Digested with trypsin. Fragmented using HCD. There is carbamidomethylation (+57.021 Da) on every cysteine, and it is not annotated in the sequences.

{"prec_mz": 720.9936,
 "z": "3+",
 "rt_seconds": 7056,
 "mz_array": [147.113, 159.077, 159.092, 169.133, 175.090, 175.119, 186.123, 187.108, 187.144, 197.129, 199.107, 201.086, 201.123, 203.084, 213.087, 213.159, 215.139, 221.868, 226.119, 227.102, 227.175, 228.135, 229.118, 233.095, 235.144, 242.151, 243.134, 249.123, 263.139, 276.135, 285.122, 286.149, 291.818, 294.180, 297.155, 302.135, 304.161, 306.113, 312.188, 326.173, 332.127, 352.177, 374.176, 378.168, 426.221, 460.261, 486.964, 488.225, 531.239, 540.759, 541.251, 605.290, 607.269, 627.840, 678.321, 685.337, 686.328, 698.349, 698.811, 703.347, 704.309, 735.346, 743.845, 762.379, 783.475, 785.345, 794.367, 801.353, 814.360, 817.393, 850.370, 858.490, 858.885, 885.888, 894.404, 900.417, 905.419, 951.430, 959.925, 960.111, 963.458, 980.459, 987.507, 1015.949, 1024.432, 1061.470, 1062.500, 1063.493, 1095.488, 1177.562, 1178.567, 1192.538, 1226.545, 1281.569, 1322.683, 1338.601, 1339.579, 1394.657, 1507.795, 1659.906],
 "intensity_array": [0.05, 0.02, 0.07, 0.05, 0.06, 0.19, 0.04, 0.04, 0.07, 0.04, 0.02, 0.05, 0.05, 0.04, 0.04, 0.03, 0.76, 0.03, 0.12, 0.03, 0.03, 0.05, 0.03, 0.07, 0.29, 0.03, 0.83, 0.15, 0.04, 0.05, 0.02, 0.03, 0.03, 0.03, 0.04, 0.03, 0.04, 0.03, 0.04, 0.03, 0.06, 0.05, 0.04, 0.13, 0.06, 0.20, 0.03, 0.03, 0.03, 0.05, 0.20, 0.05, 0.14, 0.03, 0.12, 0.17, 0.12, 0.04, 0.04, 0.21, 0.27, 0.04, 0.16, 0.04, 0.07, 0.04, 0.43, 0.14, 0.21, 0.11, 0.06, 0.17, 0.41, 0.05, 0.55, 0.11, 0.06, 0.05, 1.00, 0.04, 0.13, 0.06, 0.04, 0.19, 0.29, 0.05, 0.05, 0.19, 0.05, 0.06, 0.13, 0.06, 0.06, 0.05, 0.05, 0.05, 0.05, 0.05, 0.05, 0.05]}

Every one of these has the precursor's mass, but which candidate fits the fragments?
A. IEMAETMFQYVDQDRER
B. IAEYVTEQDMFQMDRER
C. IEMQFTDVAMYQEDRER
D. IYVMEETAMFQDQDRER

Answer: A (IEMAETMFQYVDQDRER). Count the b and y ions that match: 14 for A, 4 for B, 8 for C and 7 for D.

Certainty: confident
Interpreted peaks:
- y1, 175.12
- y2, 304.16
- y3, 460.26
- y5, 703.35
- y5 2+, 352.18
- y8 2+, 540.76
- y10 2+, 678.32
- y11 2+, 743.85
- y12 2+, 794.37
- y13 2+, 858.89
- y14 2+, 894.40
- y15 2+, 959.93
- b2, 243.13
- b3, 374.18
- y2-H2O, 286.15
- y5-H2O, 685.34
- y5-NH3, 686.33
- y6-NH3, 801.35
- y7-NH3, 900.42
- y8-H2O, 1062.50
- y10-NH3, 1338.60
- y13-NH3 2+, 850.37
- y14-NH3 2+, 885.89
- a2, 215.14
- internal MA-CO, 175.09
- internal AE, 201.09
- internal MA, 203.08
- internal TM, 233.10
- internal YV-CO, 235.14
- internal YV, 263.14
- internal FQ, 276.14
- internal AET, 302.14
- internal EMA, 332.13
- internal YVD, 378.17